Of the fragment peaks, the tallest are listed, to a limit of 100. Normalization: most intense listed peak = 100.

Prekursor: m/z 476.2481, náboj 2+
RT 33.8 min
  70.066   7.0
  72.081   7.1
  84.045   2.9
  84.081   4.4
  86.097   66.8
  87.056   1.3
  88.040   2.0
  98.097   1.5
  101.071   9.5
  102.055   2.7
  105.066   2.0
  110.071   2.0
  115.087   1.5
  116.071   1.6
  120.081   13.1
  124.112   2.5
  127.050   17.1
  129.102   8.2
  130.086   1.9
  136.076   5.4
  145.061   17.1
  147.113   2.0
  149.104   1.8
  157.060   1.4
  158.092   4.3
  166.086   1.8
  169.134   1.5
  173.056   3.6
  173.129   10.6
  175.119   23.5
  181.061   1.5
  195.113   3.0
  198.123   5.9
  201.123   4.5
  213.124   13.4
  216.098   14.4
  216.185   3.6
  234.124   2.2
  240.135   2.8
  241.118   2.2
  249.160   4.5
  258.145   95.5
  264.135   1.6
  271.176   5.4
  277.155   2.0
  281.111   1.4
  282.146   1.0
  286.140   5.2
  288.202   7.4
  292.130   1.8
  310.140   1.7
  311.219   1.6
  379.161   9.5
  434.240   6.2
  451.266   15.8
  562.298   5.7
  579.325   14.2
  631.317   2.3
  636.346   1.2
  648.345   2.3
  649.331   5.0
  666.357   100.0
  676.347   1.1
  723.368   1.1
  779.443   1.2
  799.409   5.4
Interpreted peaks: 84.05: Imm-Q-NH3, 86.10: Imm-L/I, 88.04: Imm-D, 101.07: Imm-Q, 136.08: Imm-Y, 145.06: a1, 158.09: y1-NH3, 173.06: b1, 173.13: internal LS-CO, 175.12: y1, 201.12: internal LS, 216.10: internal SQ, 249.16: internal YI-CO, 258.15: a2, 264.14: internal QY-CO, 271.18: y2-NH3, 277.16: internal YI, 286.14: b2, 288.20: y2, 292.13: internal QY, 379.16: internal SQY, 434.24: y3-NH3, 451.27: y3, 562.30: y4-NH3, 579.33: y4, 648.35: y5-H2O, 649.33: y5-NH3, 666.36: y5, 779.44: y6
Sequences that fit:
* (+57.02)-DLSQYIR - 85%
Modifications: carbamidomethylation on the N-terminus
Molecular formula: C41H66N12O14
Monoisotopic mass: 950.4821 Da
Mass error: -0.5 ppm
Bonds covered: 6 of 6
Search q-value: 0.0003
Neutral mass: 950.482 Da
Residues the ladder does not order: none

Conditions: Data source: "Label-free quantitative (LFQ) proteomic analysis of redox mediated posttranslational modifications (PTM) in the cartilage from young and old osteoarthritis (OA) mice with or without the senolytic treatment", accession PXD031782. Organism(s): Mus musculus. Sample conditions: strain: C57BL/6; material: knee joint cartilage; health: osteoarthritis (anterior cruciate ligament transection). Proteolytic enzyme: trypsin. Spectra were acquired on Q Exactive HF.